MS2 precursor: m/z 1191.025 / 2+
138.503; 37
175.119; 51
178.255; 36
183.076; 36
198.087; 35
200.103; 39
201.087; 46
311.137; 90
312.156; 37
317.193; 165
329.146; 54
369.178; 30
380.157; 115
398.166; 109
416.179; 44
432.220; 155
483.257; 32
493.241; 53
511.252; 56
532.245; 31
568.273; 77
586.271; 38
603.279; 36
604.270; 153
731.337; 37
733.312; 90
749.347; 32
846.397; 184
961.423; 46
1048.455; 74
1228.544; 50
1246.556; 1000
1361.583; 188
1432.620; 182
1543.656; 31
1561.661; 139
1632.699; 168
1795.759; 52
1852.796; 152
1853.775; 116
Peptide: EAQSLGYAEADPTSDIEGDDAAR, firm
Mods: none; Explained intensity: 85%; Backbone bonds with an ion: 18 of 22; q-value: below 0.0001
Ion assignments:
mz,ion
175.119,y1
183.076,b2-H2O
200.103,int. AQ
201.087,b2
311.137,b3-H2O
317.193,y3
329.146,b3
398.166,b4-H2O
416.179,b4
432.220,y4
511.252,b5-H2O
568.273,b6-H2O
604.270,y6
731.337,b7-H2O
733.312,y7
749.347,b7
846.397,y8
961.423,y9
1048.455,y10
1228.544,y12-H2O
1246.556,y12
1361.583,y13
1432.620,y14
1543.656,y15-H2O
1561.661,y15
1632.699,y16
1795.759,y17
1852.796,y18

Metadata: The biological material was derived from Moorella thermoacetica ATCC 39073. Conditions of this sample: strain: ATCC 39073. Digested with trypsin. Instrument and fragmentation method: Orbitrap Fusion Lumos, HCD.